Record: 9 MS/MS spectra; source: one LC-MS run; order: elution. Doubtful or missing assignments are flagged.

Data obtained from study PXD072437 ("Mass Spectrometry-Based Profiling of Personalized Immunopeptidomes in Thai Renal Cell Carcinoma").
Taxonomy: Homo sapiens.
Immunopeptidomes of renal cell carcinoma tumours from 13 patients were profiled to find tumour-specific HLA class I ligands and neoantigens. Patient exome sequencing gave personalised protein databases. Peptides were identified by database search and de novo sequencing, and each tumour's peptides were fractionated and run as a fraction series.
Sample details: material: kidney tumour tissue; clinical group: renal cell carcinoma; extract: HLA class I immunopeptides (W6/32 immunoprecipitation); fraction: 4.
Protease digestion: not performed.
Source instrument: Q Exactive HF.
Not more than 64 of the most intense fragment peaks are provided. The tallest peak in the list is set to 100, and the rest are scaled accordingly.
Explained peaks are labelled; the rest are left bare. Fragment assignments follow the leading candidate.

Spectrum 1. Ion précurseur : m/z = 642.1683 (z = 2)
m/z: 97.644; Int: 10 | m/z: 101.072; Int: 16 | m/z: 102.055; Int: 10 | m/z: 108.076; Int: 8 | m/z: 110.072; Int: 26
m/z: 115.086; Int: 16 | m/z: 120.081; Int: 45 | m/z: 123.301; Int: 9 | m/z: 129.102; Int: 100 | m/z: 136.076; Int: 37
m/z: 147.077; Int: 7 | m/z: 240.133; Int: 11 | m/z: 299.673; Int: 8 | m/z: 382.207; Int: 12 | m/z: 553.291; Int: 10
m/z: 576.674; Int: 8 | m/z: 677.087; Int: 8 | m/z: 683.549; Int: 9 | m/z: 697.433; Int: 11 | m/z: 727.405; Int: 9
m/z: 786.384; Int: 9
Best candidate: no peptide assigned
Observed mass: 1282.322 Da

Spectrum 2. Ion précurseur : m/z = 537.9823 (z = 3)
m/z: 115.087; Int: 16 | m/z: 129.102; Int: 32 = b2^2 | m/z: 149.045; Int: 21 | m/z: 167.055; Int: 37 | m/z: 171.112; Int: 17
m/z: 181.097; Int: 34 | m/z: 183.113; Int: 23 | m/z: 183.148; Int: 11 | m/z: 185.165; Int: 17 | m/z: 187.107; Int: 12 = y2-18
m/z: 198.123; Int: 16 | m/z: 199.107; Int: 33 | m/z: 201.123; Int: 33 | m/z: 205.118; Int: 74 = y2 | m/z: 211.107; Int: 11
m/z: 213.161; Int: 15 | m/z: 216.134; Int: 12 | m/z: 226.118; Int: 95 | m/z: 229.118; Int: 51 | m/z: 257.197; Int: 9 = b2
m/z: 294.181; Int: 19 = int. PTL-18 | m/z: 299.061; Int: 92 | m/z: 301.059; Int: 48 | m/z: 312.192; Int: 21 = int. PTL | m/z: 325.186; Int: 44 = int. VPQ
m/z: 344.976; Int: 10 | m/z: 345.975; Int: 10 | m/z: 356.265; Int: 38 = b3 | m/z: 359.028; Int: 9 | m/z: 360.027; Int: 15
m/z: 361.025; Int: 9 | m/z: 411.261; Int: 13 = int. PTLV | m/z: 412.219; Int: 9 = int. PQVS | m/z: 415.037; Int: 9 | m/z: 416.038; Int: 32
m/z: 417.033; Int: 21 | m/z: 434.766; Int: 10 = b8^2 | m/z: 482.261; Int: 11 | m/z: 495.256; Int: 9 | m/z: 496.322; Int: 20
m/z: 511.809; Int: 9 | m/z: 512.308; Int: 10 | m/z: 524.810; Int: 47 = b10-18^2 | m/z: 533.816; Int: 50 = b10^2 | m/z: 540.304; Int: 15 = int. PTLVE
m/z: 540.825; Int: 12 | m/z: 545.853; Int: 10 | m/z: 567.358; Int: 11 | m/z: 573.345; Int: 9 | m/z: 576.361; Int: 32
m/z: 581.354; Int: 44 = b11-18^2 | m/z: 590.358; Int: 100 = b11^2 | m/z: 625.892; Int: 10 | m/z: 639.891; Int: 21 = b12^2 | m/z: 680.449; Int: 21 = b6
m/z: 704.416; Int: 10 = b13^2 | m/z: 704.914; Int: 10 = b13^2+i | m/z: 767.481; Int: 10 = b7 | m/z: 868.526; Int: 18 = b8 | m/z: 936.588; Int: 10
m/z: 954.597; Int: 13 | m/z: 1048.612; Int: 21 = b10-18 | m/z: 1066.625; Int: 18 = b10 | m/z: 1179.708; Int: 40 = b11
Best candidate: KKVPQVSTPTLVEVS
Confidence: high, 99%
Modifications: none | Matched intensity: 45% | Backbone bonds with an ion: 9 of 14 | Observed mass: 1610.925 Da

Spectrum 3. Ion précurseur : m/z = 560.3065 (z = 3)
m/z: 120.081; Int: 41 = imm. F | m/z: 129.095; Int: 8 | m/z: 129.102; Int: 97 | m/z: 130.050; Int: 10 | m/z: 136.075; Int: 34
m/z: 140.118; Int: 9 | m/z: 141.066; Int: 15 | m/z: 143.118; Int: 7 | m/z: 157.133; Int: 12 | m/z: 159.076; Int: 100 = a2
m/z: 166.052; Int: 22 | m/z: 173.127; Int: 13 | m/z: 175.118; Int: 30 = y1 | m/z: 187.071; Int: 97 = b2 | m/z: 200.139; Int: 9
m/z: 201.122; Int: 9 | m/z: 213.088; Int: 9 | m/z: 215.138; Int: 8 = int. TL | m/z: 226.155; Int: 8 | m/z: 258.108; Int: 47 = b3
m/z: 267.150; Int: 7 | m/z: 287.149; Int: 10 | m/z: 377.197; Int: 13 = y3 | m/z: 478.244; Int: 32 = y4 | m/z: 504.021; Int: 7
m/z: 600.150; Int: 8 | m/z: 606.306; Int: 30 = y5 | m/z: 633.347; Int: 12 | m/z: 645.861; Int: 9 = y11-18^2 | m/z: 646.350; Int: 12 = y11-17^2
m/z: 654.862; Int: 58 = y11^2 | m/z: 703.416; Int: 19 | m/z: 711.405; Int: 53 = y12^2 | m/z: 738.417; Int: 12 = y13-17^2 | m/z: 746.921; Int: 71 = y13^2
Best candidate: DAAIFRTLGKQTAMR
Confidence: high, 99%
Modifications: none | Matched intensity: 65% | Backbone bonds with an ion: 7 of 14 | Observed mass: 1677.898 Da

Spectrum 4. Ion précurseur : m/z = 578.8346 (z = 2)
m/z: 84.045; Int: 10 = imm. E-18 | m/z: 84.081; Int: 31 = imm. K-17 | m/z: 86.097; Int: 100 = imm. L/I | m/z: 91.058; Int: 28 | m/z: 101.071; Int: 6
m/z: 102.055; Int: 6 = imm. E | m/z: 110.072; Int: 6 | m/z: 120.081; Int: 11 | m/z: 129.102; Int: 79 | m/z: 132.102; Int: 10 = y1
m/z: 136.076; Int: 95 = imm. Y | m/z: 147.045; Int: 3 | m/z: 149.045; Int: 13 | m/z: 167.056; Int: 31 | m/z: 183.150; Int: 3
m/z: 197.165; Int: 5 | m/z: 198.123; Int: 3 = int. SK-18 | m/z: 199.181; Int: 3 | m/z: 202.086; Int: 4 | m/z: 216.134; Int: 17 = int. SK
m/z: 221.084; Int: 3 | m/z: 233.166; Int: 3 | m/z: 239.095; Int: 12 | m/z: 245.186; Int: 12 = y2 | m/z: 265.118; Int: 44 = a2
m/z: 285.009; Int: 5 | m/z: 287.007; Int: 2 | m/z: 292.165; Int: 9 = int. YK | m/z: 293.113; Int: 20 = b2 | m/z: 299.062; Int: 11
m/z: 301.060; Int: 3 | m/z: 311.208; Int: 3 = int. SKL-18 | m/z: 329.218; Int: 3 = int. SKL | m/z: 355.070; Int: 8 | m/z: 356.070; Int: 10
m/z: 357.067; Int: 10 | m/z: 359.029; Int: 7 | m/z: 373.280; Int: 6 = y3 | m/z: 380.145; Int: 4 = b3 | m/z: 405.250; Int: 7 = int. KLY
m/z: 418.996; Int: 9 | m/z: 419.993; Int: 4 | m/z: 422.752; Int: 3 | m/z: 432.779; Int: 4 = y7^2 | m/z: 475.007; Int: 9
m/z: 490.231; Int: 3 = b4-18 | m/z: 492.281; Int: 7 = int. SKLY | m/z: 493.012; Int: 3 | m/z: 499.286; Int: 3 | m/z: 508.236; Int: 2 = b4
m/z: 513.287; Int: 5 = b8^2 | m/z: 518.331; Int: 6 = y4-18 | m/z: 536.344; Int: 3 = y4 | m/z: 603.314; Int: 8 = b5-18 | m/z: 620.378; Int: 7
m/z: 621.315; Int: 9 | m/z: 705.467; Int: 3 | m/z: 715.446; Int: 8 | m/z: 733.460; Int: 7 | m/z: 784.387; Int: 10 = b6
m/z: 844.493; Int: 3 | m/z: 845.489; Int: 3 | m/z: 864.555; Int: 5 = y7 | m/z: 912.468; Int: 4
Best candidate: YESKLYKIL
Confidence: high, 99%
Modifications: none | Matched intensity: 56% | Backbone bonds with an ion: 7 of 8 | Observed mass: 1155.655 Da

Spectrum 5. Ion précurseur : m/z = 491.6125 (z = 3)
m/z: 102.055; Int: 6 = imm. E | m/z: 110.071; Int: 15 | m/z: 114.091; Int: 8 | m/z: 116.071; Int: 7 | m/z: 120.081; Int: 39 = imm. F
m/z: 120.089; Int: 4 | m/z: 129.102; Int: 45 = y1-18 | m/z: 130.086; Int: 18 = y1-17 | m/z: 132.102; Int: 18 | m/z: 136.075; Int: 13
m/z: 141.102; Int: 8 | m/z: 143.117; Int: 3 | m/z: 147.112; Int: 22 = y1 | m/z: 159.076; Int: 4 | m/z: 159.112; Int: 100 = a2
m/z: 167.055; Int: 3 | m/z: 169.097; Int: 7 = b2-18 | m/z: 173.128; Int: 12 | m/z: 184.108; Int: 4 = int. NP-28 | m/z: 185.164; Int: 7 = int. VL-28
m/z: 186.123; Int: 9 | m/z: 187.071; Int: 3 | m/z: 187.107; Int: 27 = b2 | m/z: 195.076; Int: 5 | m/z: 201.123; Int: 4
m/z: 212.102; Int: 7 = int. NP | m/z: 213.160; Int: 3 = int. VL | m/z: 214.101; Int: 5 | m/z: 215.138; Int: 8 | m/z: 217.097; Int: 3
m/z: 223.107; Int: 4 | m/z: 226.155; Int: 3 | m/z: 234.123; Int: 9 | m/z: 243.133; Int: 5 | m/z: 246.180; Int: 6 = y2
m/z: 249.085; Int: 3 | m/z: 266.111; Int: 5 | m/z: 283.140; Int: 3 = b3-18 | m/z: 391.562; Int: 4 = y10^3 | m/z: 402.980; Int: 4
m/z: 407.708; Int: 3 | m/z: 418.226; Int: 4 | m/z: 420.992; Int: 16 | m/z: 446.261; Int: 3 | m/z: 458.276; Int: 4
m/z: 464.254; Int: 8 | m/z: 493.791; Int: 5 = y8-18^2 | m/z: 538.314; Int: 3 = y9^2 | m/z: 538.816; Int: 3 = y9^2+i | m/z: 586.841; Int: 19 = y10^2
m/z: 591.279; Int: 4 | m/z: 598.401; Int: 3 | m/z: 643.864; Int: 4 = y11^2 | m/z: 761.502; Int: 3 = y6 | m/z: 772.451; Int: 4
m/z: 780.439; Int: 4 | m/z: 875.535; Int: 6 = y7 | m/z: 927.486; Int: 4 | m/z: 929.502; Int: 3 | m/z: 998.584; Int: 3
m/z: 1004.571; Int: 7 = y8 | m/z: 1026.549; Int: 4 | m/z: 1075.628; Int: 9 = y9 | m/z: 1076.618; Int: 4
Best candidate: SVNPAENFRVLVK
Confidence: high, 99%
Modifications: none | Matched intensity: 60% | Backbone bonds with an ion: 8 of 12 | Observed mass: 1471.816 Da

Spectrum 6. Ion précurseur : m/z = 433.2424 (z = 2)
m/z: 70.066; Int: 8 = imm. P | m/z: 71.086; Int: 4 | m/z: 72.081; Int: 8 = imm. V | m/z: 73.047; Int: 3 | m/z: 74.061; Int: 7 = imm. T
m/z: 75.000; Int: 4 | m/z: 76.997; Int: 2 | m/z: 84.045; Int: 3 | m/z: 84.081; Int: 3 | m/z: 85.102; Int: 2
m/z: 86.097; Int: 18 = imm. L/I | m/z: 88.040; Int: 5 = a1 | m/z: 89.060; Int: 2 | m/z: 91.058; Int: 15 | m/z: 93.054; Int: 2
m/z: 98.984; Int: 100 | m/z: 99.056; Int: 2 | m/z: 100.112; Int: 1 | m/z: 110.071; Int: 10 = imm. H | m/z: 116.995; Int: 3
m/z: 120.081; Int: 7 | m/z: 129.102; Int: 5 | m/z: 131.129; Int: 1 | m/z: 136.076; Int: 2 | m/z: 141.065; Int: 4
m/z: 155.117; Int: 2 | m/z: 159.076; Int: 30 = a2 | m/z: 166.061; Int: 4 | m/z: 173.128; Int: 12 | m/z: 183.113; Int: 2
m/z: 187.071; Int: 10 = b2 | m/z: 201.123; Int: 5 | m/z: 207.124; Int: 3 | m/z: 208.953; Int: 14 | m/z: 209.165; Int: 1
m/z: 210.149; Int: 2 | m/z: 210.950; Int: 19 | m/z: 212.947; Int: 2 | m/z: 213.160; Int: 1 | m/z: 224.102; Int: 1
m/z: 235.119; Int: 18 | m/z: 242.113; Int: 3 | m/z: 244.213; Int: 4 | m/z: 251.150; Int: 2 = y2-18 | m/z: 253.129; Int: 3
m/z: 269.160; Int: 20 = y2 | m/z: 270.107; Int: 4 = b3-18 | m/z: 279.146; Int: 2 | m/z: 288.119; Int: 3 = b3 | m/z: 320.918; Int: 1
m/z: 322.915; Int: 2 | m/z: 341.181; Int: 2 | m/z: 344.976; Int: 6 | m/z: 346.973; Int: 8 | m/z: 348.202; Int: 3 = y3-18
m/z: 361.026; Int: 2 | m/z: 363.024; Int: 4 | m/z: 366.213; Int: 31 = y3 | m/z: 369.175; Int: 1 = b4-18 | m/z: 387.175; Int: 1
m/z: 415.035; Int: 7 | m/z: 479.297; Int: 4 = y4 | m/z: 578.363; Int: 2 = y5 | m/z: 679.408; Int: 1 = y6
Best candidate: DATVIPHL
Confidence: fairly high, 95%
Modifications: none | Matched intensity: 36% | Backbone bonds with an ion: 5 of 7 | Observed mass: 864.470 Da

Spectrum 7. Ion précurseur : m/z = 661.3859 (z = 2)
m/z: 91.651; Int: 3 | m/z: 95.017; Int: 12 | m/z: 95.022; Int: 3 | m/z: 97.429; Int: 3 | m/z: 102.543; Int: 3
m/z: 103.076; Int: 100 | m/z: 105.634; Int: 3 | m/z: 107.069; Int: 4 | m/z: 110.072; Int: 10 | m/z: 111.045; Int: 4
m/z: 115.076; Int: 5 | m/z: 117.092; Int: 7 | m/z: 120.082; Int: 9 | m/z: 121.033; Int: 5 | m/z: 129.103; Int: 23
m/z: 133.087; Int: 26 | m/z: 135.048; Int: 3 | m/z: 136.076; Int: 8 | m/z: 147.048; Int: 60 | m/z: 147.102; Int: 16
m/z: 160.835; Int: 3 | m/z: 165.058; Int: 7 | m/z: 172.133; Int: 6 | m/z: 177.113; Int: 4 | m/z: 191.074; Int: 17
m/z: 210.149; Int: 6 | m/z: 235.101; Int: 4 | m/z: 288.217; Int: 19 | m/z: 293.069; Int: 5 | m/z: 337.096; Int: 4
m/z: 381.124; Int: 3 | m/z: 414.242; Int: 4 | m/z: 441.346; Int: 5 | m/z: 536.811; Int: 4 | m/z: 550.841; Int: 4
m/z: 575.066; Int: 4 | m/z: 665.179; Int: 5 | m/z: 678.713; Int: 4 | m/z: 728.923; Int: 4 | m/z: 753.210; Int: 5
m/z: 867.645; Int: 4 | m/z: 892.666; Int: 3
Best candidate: none found
Observed mass: 1320.757 Da

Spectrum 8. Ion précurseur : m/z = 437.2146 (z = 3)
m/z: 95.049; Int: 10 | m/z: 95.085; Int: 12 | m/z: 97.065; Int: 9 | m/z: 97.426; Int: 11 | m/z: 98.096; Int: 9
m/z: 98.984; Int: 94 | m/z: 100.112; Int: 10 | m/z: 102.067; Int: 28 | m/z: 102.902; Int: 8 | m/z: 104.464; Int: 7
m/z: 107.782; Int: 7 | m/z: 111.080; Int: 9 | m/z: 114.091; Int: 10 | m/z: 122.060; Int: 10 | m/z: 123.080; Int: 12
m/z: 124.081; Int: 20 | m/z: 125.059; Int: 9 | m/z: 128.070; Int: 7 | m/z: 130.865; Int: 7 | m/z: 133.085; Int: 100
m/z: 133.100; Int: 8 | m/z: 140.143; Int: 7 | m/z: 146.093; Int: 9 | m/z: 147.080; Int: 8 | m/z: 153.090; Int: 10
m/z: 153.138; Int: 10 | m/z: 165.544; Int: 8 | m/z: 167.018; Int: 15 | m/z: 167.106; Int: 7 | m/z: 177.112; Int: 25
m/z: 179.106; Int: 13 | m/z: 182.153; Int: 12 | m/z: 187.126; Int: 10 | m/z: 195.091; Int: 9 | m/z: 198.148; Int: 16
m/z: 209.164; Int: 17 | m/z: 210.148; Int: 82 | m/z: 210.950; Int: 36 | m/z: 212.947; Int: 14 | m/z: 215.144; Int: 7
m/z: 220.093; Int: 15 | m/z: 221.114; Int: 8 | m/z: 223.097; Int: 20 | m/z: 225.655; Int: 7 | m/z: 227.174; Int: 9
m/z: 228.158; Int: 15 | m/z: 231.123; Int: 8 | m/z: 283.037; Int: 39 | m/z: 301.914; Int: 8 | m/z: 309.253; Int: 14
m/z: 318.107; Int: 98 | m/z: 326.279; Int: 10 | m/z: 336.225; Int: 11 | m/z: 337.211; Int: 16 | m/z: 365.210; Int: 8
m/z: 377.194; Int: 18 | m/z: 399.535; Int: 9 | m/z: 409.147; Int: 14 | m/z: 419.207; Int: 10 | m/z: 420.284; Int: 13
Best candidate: unidentified
Observed mass: 1308.622 Da

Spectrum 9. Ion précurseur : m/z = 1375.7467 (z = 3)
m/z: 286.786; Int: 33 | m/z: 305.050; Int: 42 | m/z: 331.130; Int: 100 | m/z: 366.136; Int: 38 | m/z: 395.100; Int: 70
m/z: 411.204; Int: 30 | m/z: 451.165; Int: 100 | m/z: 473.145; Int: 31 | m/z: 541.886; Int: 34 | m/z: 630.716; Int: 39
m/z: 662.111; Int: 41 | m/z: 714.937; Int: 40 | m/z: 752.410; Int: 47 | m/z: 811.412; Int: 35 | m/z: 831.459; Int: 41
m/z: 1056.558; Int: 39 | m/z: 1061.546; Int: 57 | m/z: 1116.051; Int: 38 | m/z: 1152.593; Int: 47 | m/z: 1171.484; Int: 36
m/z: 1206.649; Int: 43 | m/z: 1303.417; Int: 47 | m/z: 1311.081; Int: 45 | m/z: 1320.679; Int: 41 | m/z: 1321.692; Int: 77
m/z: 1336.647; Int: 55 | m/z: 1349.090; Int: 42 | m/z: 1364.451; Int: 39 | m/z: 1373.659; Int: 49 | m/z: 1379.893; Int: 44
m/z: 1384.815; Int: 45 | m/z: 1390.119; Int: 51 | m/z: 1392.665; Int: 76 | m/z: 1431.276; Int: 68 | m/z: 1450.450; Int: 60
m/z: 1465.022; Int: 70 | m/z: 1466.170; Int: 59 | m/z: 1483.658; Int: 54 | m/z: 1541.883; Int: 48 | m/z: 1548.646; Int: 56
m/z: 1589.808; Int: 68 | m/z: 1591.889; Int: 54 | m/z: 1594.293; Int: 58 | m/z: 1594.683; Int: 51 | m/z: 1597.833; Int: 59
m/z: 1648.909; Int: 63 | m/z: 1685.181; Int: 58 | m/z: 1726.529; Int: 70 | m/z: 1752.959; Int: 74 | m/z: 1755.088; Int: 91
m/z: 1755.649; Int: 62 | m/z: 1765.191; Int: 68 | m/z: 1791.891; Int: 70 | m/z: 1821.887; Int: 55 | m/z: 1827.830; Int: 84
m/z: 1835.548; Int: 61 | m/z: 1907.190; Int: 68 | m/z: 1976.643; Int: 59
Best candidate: no confident match
Observed mass: 4124.218 Da